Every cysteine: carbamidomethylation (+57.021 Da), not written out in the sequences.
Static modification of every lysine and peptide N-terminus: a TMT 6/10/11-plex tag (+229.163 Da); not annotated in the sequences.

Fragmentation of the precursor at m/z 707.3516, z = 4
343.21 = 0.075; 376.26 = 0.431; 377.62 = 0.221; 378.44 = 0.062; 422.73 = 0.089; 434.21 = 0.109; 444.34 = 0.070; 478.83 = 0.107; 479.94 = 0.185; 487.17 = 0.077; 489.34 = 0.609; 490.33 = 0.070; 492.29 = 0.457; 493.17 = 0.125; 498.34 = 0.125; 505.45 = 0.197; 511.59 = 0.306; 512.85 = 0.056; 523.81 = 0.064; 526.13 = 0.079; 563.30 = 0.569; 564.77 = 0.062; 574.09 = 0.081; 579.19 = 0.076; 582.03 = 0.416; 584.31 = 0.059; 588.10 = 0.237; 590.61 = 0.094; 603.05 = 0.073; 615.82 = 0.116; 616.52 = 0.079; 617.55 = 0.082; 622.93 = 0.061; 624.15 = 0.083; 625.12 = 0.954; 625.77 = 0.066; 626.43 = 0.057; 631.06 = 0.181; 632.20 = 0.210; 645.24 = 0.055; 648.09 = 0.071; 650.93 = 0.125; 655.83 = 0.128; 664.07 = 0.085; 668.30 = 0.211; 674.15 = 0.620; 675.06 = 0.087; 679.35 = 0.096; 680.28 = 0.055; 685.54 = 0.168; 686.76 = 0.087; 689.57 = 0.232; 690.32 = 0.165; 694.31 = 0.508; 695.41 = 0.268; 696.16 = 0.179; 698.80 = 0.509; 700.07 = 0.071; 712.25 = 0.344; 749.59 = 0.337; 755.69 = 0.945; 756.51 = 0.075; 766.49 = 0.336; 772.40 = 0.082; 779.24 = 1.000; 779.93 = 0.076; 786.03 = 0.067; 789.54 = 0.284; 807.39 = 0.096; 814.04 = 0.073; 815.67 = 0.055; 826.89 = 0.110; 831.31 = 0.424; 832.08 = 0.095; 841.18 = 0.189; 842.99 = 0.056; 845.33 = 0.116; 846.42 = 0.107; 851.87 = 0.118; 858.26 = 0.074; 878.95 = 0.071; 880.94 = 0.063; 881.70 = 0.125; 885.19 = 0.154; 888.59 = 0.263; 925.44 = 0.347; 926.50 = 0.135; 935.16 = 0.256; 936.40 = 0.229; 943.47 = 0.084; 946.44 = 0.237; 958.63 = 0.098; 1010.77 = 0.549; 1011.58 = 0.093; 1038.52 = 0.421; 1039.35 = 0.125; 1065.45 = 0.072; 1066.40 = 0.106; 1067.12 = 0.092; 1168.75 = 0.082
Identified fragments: y3 at 492.29; y4 at 563.30; y5 at 694.31; y6 at 807.39; y8 at 1065.45; y11(2+) at 826.89; y13(2+) at 935.16; b5 at 685.54; b6 at 845.33; b7 at 958.63; b10(2+) at 766.49; b11(2+) at 831.31; b12(2+) at 881.70; b14(2+) at 1010.77; b15(2+) at 1067.12; y3 13C at 493.17; y5 13C at 695.41
ID: SPAAECLSEKETEELMAWMR, 99%
Modified residues: only the fixed ones; Formula: C115[13C]8H198N28[15N]2O39S3; Monoisotopic mass: 2825.3804 Da; Precursor error: -1.1 ppm; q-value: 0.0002; Protein match: Heat shock protein 75 kDa, mitochondrial (TRAP1, Q12931); Residues: 568-587; Organism: Homo sapiens; Measured neutral mass: 2825.377 Da

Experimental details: Sample origin: Homo sapiens. Recorded for this sample: fraction: 2. Digestion: trypsin. Instrument: Orbitrap Fusion Lumos (fragmentation by CID). Fragments were measured at unit resolution, so match them within 0.5 m/z.